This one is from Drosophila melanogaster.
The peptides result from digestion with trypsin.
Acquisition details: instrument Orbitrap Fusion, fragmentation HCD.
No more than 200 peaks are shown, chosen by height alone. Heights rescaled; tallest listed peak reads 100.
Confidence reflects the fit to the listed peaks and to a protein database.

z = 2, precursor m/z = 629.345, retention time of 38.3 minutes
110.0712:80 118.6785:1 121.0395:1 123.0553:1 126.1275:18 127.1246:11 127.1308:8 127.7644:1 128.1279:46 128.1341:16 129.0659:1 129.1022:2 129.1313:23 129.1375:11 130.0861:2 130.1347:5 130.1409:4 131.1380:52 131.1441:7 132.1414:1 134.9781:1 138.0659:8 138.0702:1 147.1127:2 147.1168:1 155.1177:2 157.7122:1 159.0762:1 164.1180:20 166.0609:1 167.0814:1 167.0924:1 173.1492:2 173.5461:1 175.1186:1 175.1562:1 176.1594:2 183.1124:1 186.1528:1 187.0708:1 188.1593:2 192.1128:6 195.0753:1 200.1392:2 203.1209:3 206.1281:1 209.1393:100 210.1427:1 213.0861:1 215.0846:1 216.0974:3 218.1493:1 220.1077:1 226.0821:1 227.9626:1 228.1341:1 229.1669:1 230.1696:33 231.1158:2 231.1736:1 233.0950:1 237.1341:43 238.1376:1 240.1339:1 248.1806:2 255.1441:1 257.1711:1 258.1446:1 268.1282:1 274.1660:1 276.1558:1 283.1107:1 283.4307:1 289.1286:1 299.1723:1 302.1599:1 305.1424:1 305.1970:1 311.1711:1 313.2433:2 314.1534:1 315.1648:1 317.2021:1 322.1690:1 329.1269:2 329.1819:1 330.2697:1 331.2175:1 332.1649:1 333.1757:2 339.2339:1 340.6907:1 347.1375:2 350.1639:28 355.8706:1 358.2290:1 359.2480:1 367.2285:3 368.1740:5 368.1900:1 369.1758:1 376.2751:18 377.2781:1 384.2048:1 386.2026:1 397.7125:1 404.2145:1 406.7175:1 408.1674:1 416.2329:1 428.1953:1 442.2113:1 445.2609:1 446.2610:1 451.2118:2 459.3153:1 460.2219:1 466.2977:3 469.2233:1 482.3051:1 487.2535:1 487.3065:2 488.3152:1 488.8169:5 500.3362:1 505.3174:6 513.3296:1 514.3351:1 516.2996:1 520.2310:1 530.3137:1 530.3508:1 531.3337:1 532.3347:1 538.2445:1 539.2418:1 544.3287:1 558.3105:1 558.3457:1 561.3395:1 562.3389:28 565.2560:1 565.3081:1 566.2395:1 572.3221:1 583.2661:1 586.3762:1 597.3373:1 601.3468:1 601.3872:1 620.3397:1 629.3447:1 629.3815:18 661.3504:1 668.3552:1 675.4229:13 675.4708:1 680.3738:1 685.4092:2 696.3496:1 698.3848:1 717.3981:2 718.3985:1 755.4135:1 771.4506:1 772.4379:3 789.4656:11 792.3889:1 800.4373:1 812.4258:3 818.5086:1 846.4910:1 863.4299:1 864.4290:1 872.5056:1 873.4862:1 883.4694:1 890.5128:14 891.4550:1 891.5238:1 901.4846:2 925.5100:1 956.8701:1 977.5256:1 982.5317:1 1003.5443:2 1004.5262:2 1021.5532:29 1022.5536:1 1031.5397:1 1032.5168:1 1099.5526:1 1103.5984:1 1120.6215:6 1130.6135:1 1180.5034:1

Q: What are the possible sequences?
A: {"HVMTNLGEK(+229.16)": "99%"}

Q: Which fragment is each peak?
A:
Imm-H: 110.0712
reporter ion: 126.1275
reporter ion: 127.1246
reporter ion: 127.1308
reporter ion: 128.1279
reporter ion: 128.1341
reporter ion: 129.1313
reporter ion: 129.1375
reporter ion: 130.1347
reporter ion: 130.1409
reporter ion: 131.1380
reporter ion: 131.1441
reporter ion M+1: 132.1414
GE-CO internal: 159.0762
GE internal: 187.0708
NL-CO internal: 200.1392
VM-CO internal: 203.1209
a2: 209.1393
a2 M+1: 210.1427
MT-H2O internal: 215.0846
TN internal: 216.0974
NL internal: 228.1341
whole tag: 230.1696
VM internal: 231.1158
whole tag M+1: 231.1736
MT internal: 233.0950
b2: 237.1341
b2 M+1: 238.1376
TNL-H2O internal: 311.1711
VMT-H2O internal: 314.1534
MTN-H2O internal: 329.1269
TNL internal: 329.1819
VMT internal: 332.1649
MTN internal: 347.1375
b3-H2O: 350.1639
y1-NH3: 359.2480
b3: 368.1740
b3 M+1: 369.1758
y1: 376.2751
y1 M+1: 377.2781
TNLG internal: 386.2026
b4-H2O: 451.2118
MTNL internal: 460.2219
b4: 469.2233
y2-H2O: 487.3065
y2: 505.3174
y3-H2O: 544.3287
y3: 562.3389
b5-H2O: 565.2560
b5-NH3: 566.2395
b5: 583.2661
p-H2O²⁺: 620.3397
p²⁺: 629.3447
a6: 668.3552
y4: 675.4229
b6: 696.3496
y5-H2O: 771.4506
y5-NH3: 772.4379
y5: 789.4656
y6-H2O: 872.5056
y6-NH3: 873.4862
y6: 890.5128
y6 M+1: 891.5238
y7-H2O: 1003.5443
y7-NH3: 1004.5262
y7: 1021.5532
y7 M+1: 1022.5536
y8-NH3: 1103.5984
y8: 1120.6215

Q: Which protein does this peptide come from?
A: Calmodulin (Cam, P62152), residues 108 to 116; the same sequence is also encoded elsewhere (other genes: 1).

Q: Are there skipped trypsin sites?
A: Missed cleavages: none.

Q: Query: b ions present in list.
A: b2, b3, b4, b5 and b6.